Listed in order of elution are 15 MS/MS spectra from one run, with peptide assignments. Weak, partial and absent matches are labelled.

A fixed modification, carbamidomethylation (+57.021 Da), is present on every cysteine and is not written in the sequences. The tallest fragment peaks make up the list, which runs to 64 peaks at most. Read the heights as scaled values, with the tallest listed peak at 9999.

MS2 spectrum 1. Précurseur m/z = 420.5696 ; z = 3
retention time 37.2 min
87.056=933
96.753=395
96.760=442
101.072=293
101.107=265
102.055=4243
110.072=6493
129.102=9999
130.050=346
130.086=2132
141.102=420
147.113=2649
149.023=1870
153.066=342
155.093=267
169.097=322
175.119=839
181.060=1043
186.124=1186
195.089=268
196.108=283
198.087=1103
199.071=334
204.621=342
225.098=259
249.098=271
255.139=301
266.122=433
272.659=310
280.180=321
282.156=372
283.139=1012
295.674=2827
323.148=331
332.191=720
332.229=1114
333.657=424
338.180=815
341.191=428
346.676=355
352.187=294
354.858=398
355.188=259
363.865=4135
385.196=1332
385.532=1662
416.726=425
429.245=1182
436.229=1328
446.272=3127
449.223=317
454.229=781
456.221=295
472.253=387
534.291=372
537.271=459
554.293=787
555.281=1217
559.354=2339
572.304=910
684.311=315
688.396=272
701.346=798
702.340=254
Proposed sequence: KLDNTEINGKK
How sure: firm
Next best: none close
Theoretical neutral mass: 1258.6881 Da
Precursor error: -0.9 ppm
Source protein: RRM domain-containing protein (TRIADDRAFT_63986, B3S0L3)
Labelled peaks: 147.113 is y1 | 332.229 is y3 | 446.272 is y4 | 559.354 is y5 | 280.180 is y5 2+ | 688.396 is y6 | 572.304 is b5 | 701.346 is b6 | 129.102 is y1-H2O | 130.086 is y1-NH3 | 429.245 is y4-NH3 | 454.229 is b4-NH3 | 554.293 is b5-H2O | 555.281 is b5-NH3 | 684.311 is b6-NH3 | 456.221 is b8-NH3 2+ | 101.107 is a1 | 87.056 is immonium N | 102.055 is immonium E

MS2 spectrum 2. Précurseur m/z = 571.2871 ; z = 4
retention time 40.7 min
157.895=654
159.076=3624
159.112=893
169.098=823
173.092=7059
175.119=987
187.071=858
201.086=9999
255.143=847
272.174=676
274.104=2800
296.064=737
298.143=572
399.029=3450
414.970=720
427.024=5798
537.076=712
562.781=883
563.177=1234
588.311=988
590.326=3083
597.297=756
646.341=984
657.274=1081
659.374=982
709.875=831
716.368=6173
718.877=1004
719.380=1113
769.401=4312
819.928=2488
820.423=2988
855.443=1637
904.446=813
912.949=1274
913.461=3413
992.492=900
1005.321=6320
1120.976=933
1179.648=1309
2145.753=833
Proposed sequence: AEVSADATTEQPTHGKPETGKK
How sure: good
Next best: none close
Theoretical neutral mass: 2281.1186 Da
Precursor error: +0.3 ppm
Source protein: Eukaryotic translation initiation factor 5B (TRIADDRAFT_61546, B3SBA5)
Labelled peaks: 659.374 is y6 | 1179.648 is y11 | 590.326 is y11 2+ | 718.877 is y13 2+ | 769.401 is y14 2+ | 819.928 is y15 2+ | 855.443 is y16 2+ | 912.949 is y17 2+ | 201.086 is b2 | 709.875 is y13-H2O 2+ | 904.446 is y17-NH3 2+ | 173.092 is a2 | 274.104 is int. SAD | 719.380 is y13 2+ M+1 | 820.423 is y15 2+ M+1

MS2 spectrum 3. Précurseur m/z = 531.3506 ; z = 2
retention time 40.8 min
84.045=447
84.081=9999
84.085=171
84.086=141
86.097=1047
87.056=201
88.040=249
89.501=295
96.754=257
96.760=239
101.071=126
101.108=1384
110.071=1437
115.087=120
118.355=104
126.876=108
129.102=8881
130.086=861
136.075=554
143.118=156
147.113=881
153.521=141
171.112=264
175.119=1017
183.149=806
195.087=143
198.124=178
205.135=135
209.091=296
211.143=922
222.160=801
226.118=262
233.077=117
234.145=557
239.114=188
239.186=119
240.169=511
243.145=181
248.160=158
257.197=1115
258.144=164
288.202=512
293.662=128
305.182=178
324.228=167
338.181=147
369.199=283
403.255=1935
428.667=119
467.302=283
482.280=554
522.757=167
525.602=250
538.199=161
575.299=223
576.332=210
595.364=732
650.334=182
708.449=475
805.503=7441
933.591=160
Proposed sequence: KKPLIIGHR
How sure: firm
Next best: none close
Theoretical neutral mass: 1060.6869 Da
Precursor error: -0.3 ppm
Labelled peaks: 175.119 is y1 | 369.199 is y3 | 482.280 is y4 | 595.364 is y5 | 708.449 is y6 | 805.503 is y7 | 403.255 is y7 2+ | 933.591 is y8 | 467.302 is y8 2+ | 257.197 is b2 | 239.186 is b2-H2O | 240.169 is b2-NH3 | 101.108 is a1 | 324.228 is int. PLI | 84.081 is immonium K-NH3 | 86.097 is immonium L/I | 110.071 is immonium H

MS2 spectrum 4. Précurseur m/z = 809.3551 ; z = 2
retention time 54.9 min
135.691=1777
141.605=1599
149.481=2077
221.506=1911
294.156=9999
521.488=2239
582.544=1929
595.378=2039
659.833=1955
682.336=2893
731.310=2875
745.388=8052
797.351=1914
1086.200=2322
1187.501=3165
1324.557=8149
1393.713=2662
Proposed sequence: VGHHSTSDDWSAYR
How sure: good
Next best: none close
Theoretical neutral mass: 1616.6968 Da
Precursor error: -0.7 ppm
Source protein: 2-oxoisovalerate dehydrogenase subunit alpha (TRIADDRAFT_63370, B3S5B4)
Labelled peaks: 682.336 is y5 | 797.351 is y6 | 1187.501 is y10 | 1324.557 is y11 | 731.310 is y12 2+ | 294.156 is b3

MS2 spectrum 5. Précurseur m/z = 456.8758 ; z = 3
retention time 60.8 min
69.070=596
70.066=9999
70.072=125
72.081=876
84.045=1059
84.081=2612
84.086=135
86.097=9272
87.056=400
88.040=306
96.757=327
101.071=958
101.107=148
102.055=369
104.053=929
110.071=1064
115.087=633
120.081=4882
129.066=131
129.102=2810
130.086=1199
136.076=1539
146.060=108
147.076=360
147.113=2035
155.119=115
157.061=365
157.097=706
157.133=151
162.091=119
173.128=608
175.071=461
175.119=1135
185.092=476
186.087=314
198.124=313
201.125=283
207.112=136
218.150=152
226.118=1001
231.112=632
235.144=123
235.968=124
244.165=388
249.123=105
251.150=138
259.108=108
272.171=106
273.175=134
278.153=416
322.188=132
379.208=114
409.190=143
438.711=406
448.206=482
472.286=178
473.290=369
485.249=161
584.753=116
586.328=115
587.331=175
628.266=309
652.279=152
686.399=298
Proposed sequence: ISSDDAKNEMMK
How sure: firm
Next best: none close
Theoretical neutral mass: 1367.6061 Da
Precursor error: -0.4 ppm
Source protein: EH domain-containing protein (TRIADDRAFT_25492, B3RY77)
Labelled peaks: 147.113 is y1 | 278.153 is y2 | 409.190 is y3 | 652.279 is y5 | 584.753 is y10 2+ | 628.266 is y11 2+ | 201.125 is b2 | 129.102 is y1-H2O | 130.086 is y1-NH3 | 173.128 is a2 | 84.045 is immonium E-H2O | 84.081 is immonium K-NH3 | 86.097 is immonium L/I | 87.056 is immonium N | 88.040 is immonium D | 101.107 is immonium K | 102.055 is immonium E | 104.053 is immonium M

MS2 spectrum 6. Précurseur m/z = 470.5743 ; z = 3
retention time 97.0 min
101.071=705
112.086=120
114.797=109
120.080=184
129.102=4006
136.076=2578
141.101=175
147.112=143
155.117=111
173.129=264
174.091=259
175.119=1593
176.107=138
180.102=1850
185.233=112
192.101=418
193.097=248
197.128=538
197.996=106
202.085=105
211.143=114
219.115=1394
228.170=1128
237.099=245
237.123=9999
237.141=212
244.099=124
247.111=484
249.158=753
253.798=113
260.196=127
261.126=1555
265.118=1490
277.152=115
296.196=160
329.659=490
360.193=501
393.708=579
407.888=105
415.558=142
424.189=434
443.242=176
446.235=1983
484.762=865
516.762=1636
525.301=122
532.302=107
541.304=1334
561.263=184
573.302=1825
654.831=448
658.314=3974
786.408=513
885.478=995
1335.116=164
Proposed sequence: TYIM[Oxidation]VKPDGVDR
How sure: firm
Next best: none close
Theoretical neutral mass: 1408.7021 Da
Precursor error: -0.7 ppm
Source protein: Nucleoside diphosphate kinase (TRIADDRAFT_49508, B3S5J6)
Labelled peaks: 175.119 is y1 | 446.235 is y4 | 561.263 is y5 | 658.314 is y6 | 329.659 is y6 2+ | 786.408 is y7 | 393.708 is y7 2+ | 885.478 is y8 | 443.242 is y8 2+ | 516.762 is y9 2+ | 573.302 is y10 2+ | 654.831 is y11 2+ | 265.118 is b2 | 484.762 is y9-CH4SO 2+ | 541.304 is y10-CH4SO 2+ | 360.193 is b3-H2O | 237.123 is a2 | 219.115 is int. M[Oxidation]V-CO | 228.170 is int. VK | 247.111 is int. M[Oxidation]V | 249.158 is int. YI-CO | 261.126 is int. IM[Oxidation] | 277.152 is int. YI | 424.189 is int. YIM[Oxidation] | 112.086 is immonium R-NH3 | 136.076 is immonium Y

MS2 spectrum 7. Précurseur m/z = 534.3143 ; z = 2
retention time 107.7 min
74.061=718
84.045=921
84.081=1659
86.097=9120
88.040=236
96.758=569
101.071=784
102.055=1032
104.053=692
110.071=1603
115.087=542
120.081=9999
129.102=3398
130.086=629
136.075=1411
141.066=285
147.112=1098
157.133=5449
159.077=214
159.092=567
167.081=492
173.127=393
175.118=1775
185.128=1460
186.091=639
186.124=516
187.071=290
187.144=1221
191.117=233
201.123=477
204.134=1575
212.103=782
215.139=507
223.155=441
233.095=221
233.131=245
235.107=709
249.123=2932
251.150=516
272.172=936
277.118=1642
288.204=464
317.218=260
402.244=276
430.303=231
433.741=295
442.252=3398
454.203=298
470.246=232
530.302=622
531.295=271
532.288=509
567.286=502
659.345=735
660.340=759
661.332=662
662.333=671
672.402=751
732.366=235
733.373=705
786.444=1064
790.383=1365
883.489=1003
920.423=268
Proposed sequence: AIPNNQLLGK
How sure: firm
Next best: none close
Theoretical neutral mass: 1066.6135 Da
Precursor error: +0.5 ppm
Source protein: HTH cro/C1-type domain-containing protein (TRIADDRAFT_63634, B3RNH9)
Labelled peaks: 147.112 is y1 | 204.134 is y2 | 317.218 is y3 | 430.303 is y4 | 672.402 is y6 | 786.444 is y7 | 883.489 is y8 | 442.252 is y8 2+ | 185.128 is b2 | 129.102 is y1-H2O | 130.086 is y1-NH3 | 186.124 is y2-H2O | 433.741 is y8-NH3 2+ | 157.133 is a2 | 454.203 is int. PNNQ | 567.286 is int. PNNQL | 84.045 is immonium Q-NH3 | 84.081 is immonium K-NH3 | 86.097 is immonium L/I | 101.071 is immonium Q

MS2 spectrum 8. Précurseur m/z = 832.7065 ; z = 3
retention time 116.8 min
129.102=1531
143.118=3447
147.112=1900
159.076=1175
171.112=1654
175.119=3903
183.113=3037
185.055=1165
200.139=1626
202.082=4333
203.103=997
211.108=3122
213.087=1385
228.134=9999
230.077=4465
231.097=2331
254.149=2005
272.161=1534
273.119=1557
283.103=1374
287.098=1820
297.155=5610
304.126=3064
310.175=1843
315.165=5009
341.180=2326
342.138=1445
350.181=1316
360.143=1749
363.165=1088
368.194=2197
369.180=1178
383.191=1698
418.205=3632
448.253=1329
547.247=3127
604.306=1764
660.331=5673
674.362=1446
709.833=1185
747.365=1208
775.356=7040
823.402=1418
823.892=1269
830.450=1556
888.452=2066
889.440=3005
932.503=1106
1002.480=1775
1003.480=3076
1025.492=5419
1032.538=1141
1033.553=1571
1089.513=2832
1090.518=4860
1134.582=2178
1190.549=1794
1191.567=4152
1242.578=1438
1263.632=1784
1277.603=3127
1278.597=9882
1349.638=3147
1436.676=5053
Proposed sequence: NDGCPSFVRPGVSTESSDSSSAPR
How sure: tentative
Next best: none close
Labelled peaks: 175.119 is y1 | 604.306 is y6 | 1025.492 is y20 2+ | 230.077 is b2 | 287.098 is b3 | 202.082 is a2
Another precursor seems to contribute: LNSASTSNLDLENER/2 at m/z 831.90, with 228.134 is b2 | 315.165 is b3 | 418.205 is y3 | 547.247 is y4 | 660.331 is y5 | 775.356 is b8 | 1002.480 is y8 | 1089.513 is y9 | 1277.603 is y11

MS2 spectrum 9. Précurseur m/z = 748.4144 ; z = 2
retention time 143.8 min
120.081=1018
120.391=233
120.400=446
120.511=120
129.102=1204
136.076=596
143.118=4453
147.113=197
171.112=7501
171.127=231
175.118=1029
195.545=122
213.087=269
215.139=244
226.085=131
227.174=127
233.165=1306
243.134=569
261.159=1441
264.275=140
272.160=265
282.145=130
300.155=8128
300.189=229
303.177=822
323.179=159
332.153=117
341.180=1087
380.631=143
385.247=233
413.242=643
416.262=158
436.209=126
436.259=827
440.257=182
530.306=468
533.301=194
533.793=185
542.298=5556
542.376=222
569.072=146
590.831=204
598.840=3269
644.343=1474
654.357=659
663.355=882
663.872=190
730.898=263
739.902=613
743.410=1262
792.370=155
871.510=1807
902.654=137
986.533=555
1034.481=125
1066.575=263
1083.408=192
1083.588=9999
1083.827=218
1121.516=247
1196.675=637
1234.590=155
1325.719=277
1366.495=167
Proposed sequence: GIELPDKVNNIGAR
How sure: firm
Next best: none close
Theoretical neutral mass: 1494.8154 Da
Precursor error: -0.8 ppm
Source protein: Heat shock protein 60 (TRIADDRAFT_54071, B3RR11)
Labelled peaks: 175.118 is y1 | 303.177 is y3 | 416.262 is y4 | 530.306 is y5 | 644.343 is y6 | 743.410 is y7 | 871.510 is y8 | 436.259 is y8 2+ | 986.533 is y9 | 1083.588 is y10 | 542.298 is y10 2+ | 1196.675 is y11 | 598.840 is y11 2+ | 1325.719 is y12 | 663.355 is y12 2+ | 171.112 is b2 | 300.155 is b3 | 413.242 is b4 | 1066.575 is y10-NH3 | 533.301 is y10-H2O 2+ | 533.793 is y10-NH3 2+ | 654.357 is y12-H2O 2+ | 282.145 is b3-H2O | 143.118 is a2 | 272.160 is a3 | 385.247 is a4 | 739.902 is precursor-NH3 2+ | 213.087 is int. PD | 215.139 is int. IE-CO | 243.134 is int. IE | 341.180 is int. PDK

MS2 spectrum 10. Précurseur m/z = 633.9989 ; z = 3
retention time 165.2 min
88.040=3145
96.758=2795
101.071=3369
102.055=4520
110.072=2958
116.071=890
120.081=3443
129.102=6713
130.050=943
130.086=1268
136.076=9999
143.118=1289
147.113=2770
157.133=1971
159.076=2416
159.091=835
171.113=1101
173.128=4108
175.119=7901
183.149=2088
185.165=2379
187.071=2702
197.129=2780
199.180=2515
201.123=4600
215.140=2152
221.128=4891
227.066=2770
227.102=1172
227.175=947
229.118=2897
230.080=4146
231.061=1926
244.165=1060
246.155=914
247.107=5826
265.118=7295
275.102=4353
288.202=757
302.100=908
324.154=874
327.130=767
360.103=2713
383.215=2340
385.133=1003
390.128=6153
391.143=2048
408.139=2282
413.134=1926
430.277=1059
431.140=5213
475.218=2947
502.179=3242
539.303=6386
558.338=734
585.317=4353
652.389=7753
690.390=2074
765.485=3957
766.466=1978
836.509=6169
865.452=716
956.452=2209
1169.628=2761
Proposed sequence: EYDLLPPEEQKQAALR
How sure: good
Next best: none close
Theoretical neutral mass: 1898.9738 Da
Precursor error: +0.6 ppm
Source protein: Calcium-transporting ATPase (TRIADDRAFT_28963, B3S4L8)
Labelled peaks: 175.119 is y1 | 288.202 is y2 | 430.277 is y4 | 558.338 is y5 | 1169.628 is y10 | 585.317 is y10 2+ | 690.390 is y12 2+ | 408.139 is b3 | 275.102 is b2-H2O | 390.128 is b3-H2O | 102.055 is a1 | 265.118 is a2 | 324.154 is int. PPE | 88.040 is immonium D | 101.071 is immonium Q | 136.076 is immonium Y

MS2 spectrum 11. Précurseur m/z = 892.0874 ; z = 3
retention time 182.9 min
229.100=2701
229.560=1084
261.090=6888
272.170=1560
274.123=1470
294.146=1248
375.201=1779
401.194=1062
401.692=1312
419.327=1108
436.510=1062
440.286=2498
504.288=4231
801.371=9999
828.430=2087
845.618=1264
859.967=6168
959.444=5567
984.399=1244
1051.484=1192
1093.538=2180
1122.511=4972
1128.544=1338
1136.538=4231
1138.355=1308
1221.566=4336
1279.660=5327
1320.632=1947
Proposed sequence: AAMESSQNDLGHIVVYGTPAEEGGGGK
How sure: good
Next best: none close
Theoretical neutral mass: 2673.2341 Da
Precursor error: +2.4 ppm
Source protein: Peptidase M20 domain-containing protein 2 (TRIADDRAFT_18544, B3RLE4)
Labelled peaks: 375.201 is y5 | 801.371 is y9 | 401.194 is y9 2+ | 959.444 is y11 | 1122.511 is y12 | 1221.566 is y13 | 1320.632 is y14 | 1136.538 is y23 2+ | 274.123 is b3 | 261.090 is int. ME

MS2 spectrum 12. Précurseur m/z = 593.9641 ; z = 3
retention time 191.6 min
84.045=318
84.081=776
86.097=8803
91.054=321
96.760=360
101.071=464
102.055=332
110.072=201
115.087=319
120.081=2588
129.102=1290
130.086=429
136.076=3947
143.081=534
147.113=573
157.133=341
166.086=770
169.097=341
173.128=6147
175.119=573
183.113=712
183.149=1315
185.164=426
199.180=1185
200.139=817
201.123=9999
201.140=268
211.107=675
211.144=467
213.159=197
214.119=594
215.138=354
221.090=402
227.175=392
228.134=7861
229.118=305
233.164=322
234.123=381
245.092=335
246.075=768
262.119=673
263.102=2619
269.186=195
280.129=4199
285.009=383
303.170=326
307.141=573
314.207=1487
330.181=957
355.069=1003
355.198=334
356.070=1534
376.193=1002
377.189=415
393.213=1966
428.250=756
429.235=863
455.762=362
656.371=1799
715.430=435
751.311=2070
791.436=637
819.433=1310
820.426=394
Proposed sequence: RIDTIGYPLPSMECK
How sure: good
Next best: none close
Theoretical neutral mass: 1778.8695 Da
Precursor error: +0.5 ppm
Source protein: 4-coumarate--CoA ligase (TRIADDRAFT_37979, B3S1W0)
Labelled peaks: 147.113 is y1 | 307.141 is y2 | 751.311 is y6 | 656.371 is b6 | 819.433 is b7 | 129.102 is y1-H2O | 130.086 is y1-NH3 | 791.436 is a7 | 84.045 is immonium E-H2O | 84.081 is immonium K-NH3 | 86.097 is immonium L/I | 102.055 is immonium E | 136.076 is immonium Y

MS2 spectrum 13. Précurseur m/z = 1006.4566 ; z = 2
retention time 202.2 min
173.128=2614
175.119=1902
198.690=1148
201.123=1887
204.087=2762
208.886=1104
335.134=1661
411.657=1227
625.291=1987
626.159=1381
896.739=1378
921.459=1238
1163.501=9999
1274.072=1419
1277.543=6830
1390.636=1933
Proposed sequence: TVYGNSINPYYDSESFR
How sure: good
Next best: none close
Theoretical neutral mass: 2010.8959 Da
Precursor error: +1.3 ppm
Source protein: 1-phosphatidylinositol 4,5-bisphosphate phosphodiesterase (TRIADDRAFT_61894, B3SC97)
Labelled peaks: 175.119 is y1 | 625.291 is y5 | 1163.501 is y9 | 1277.543 is y10 | 1390.636 is y11 | 201.123 is b2 | 173.128 is a2 | 335.134 is int. YGN

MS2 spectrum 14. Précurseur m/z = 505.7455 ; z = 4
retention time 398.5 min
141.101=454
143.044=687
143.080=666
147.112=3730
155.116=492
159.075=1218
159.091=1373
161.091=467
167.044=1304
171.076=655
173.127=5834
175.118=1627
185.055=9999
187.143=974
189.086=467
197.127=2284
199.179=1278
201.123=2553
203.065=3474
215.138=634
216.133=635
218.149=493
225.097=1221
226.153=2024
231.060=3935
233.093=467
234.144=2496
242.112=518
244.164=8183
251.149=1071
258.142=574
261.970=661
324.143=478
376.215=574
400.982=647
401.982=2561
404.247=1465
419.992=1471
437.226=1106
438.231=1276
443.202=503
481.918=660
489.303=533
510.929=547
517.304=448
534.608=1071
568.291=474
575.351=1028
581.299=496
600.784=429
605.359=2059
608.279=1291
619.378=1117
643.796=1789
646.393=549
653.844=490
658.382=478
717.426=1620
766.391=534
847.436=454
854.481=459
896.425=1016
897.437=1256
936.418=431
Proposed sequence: DDSTASHSFAFHAAAFLPK
How sure: firm
Next best: none close
Theoretical neutral mass: 2018.9486 Da
Precursor error: +2.1 ppm
Source protein: Dolichyl-diphosphooligosaccharide--protein glycosyltransferase subunit 2 (TRIADDRAFT_64329, B3SAA0)
Labelled peaks: 147.112 is y1 | 244.164 is y2 | 575.351 is y5 | 646.393 is y6 | 717.426 is y7 | 854.481 is y8 | 653.844 is y12 2+ | 481.918 is y13 3+ | 510.929 is y14 3+ | 534.608 is y15 3+ | 568.291 is y16 3+ | 231.060 is b2 | 226.153 is y2-H2O | 203.065 is a2 | 443.202 is int. HSFA

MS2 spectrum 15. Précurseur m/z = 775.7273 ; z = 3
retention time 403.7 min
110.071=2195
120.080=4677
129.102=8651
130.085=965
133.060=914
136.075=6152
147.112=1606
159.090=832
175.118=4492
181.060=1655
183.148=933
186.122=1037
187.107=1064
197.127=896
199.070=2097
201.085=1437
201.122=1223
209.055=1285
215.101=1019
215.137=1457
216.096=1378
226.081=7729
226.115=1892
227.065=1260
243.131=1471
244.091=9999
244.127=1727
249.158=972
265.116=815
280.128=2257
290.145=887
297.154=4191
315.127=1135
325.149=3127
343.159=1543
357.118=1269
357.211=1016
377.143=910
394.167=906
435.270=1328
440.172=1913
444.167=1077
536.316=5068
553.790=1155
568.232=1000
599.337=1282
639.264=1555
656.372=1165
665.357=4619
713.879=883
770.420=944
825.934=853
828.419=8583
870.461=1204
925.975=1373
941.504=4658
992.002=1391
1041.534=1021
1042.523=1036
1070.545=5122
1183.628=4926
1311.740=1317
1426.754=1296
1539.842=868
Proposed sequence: ENVDQAELDKLEIYETFIR
How sure: firm
Next best: none close
Theoretical neutral mass: 2324.1536 Da
Precursor error: +2.8 ppm
Source protein: cystathionine gamma-lyase (TRIADDRAFT_64137, B3S3V3)
Labelled peaks: 175.118 is y1 | 435.270 is y3 | 536.316 is y4 | 665.357 is y5 | 828.419 is y6 | 941.504 is y7 | 1070.545 is y8 | 1183.628 is y9 | 1426.754 is y11 | 713.879 is y11 2+ | 1539.842 is y12 | 770.420 is y12 2+ | 870.461 is y14 2+ | 992.002 is y16 2+ | 1041.534 is y17 2+ | 244.091 is b2 | 343.159 is b3 | 825.934 is y13-H2O 2+ | 925.975 is y15-NH3 2+ | 226.081 is b2-H2O | 227.065 is b2-NH3 | 325.149 is b3-H2O | 440.172 is b4-H2O | 568.232 is b5-H2O | 639.264 is b6-H2O | 216.096 is a2 | 187.107 is int. VD-CO | 201.085 is int. AE | 215.101 is int. VD | 215.137 is int. EL-CO | 243.131 is int. EL | 244.127 is int. DK | 315.127 is int. DQA | 357.211 is int. LDK | 444.167 is int. DQAE | 120.080 is immonium F | 136.075 is immonium Y

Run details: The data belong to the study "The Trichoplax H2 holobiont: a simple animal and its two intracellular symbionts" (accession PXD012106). Taxon: Trichoplax sp. H2. Metaproteomics of whole Trichoplax H2 animals hosting two intracellular bacterial symbionts. Pooled samples of 10 or 30 individuals were analysed to characterise symbiont physiology. No experimental contrast between conditions is designed. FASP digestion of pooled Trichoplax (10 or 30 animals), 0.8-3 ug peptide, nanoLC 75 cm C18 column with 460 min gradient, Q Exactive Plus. Conditions of this sample: material: whole animals. Digestion: trypsin. MS2 fragmentation method: HCD.